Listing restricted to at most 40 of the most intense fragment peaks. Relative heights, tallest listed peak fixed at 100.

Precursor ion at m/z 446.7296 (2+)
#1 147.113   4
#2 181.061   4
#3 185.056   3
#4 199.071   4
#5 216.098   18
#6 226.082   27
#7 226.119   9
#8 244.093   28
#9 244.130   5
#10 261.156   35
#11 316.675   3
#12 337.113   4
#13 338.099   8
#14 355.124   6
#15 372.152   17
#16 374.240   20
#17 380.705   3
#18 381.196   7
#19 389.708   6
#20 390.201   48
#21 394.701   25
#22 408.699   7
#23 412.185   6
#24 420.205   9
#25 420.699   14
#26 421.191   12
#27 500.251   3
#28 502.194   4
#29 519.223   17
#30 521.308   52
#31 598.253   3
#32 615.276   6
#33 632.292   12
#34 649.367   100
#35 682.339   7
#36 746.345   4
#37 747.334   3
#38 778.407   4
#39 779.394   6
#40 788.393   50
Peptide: NEQFINK
Probability: 0.99
Modified residues: none
Elemental formula: C39H61N11O13
Intensity explained: 61%
Cleavages seen: 6 of 6
Protein: Merozoite surface protein MSA180 (PF3D7_1014100, Q8IJQ4)
Species: Plasmodium falciparum
Precursor neutral mass: 891.445 Da
Labelled peaks: y1 147.11; a2 216.10; b2-18 226.08; b2 244.09; y2-17 244.13; y2 261.16; y5-17^2 316.68; b3-17 355.12; b3 372.15; y3 374.24; y6-18^2 380.71; y6-17^2 381.20; y6^2 389.71; b4-17 502.19; b4 519.22; y4 521.31; b5-17 615.28; y5 649.37; b6 746.35; y6 778.41

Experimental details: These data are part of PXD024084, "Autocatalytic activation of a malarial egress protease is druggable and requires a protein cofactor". Origin (species): Plasmodium falciparum 3D7. Sample conditions: material: schizonts (in human erythrocytes); extract: anti-HA immunoprecipitate, SDS-PAGE gel band; fraction: gel band I. Peptides were produced with trypsin as the protease. Data were collected with CID fragmentation on Orbitrap Fusion Lumos.